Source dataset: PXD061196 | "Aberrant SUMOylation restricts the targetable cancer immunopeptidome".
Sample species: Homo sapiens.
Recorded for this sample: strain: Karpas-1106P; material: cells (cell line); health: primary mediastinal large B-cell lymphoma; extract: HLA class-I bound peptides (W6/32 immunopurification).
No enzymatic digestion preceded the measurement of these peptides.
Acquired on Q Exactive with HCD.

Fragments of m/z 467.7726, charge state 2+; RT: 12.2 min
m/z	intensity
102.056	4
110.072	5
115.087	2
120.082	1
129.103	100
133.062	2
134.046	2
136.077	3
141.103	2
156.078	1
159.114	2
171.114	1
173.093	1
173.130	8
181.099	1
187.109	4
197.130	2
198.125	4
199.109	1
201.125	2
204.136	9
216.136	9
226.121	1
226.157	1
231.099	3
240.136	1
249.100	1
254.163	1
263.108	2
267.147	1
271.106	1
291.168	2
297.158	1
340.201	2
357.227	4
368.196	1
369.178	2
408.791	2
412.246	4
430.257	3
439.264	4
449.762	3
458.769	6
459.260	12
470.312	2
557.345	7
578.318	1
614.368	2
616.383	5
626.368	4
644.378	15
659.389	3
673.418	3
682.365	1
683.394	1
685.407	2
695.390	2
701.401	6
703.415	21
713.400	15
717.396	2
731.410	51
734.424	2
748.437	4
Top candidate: SLRISSSKG
Match probability: 99%
Alternative assignments: n/a
Share of listed intensity explained: 51%
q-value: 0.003
Protein: Keratin, type I cytoskeletal 10 (KRT10, P13645)
Fragment annotation: 173.130 = a2, 187.109 = y2-17, 198.125 = int(SK-18), 201.125 = b2, 204.136 = y2, 216.136 = int(SK), 291.168 = y3, 340.201 = b3-17, 357.227 = b3, 430.257 = b8^2, 458.769 = parent-18^2, 459.260 = parent-17^2, 470.312 = b4, 557.345 = b5, 578.318 = y6, 616.383 = a6, 626.368 = b6-18, 644.378 = b6, 703.415 = a7, 713.400 = b7-18, 717.396 = y7-17, 731.410 = b7, 734.424 = y7